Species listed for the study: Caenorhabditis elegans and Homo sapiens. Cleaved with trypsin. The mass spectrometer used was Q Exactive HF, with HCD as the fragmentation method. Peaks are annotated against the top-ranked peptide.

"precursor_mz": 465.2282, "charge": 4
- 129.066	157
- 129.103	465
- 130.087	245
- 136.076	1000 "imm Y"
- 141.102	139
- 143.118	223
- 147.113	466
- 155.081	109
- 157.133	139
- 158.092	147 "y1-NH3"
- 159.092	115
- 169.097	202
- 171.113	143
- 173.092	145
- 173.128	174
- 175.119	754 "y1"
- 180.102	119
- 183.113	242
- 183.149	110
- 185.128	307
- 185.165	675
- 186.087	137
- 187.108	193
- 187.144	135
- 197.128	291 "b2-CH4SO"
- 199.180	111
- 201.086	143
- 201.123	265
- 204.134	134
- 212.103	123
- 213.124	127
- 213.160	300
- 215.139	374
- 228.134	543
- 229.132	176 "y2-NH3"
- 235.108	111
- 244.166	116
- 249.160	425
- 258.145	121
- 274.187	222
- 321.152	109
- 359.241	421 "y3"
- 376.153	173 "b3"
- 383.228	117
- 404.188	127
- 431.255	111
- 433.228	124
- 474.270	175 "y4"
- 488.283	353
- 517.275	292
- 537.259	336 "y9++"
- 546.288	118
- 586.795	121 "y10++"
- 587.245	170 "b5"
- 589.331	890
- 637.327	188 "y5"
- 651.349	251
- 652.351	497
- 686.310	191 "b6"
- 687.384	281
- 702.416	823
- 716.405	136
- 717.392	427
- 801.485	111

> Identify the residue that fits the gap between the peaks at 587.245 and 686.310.
The gap amounts to 99.065; the matching residue is valine (V) at residue mass 99.068.

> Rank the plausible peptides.
IM(+15.99)DPNVVGQNHYDIAR (prob. 0.99)

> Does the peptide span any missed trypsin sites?
Missed cleavages: none.

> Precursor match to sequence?
From the calculated m/z, 465.2283, an error of -0.1 ppm follows.

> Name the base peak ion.
The peak at m/z 136.076 is assigned to imm Y, which represents the immonium ion of tyrosine.

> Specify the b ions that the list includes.
b3, b5 and b6.